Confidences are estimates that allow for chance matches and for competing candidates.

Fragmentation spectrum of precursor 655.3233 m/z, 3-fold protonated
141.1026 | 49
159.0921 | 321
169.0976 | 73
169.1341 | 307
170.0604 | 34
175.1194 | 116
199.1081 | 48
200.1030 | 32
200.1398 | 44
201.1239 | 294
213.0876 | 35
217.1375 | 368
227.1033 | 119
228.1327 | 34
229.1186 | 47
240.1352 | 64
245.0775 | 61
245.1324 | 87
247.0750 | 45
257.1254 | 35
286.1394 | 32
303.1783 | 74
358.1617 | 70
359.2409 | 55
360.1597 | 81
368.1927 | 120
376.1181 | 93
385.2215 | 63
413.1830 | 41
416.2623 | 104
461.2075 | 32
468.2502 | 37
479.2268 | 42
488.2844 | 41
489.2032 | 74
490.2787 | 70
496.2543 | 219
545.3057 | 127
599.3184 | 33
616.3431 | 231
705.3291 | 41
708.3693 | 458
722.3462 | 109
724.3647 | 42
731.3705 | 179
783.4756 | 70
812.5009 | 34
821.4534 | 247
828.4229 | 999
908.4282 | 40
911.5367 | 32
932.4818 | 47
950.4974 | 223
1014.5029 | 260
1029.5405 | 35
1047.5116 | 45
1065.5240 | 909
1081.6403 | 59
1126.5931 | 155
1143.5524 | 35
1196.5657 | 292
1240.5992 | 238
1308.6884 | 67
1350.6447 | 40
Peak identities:
- y1, 175.1194
- y3, 359.2409
- y4, 488.2844
- y5, 616.3431
- y6, 731.3705
- y7, 828.4229
- y8, 1014.5029
- y9, 1143.5524
- y10, 1240.5992
- b2, 229.1186
- b5, 468.2502
- b7, 724.3647
- y5-NH3, 599.3184
- y11-H2O, 1350.6447
- a2, 201.1239
- internal PAA, 240.1352
- internal PAAQ, 368.1927
- internal PEW, 413.1830
- internal PAAQQ, 496.2543
- Imm-W, 159.0921
What it could be:
1. DLPAAQQPEWPDQEALR | 0.99
Theoretical neutral mass: 1962.9436 Da
Share of listed intensity explained: 40%
Organism: Streptomyces rimosus
Observed mass: 1962.948 Da
Residues whose order the peaks leave open: D1-L2, P3-A5, A15-L16

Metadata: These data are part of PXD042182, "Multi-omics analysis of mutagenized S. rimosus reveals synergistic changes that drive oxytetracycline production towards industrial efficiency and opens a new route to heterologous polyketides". In terms of species, the sample is from Streptomyces rimosus subsp. rimosus. Experimental condition: material: cells. The enzyme used for digestion was trypsin. These spectra were measured on Q Exactive HF. Charge deconvolution was applied to those fragments whose charge was readable.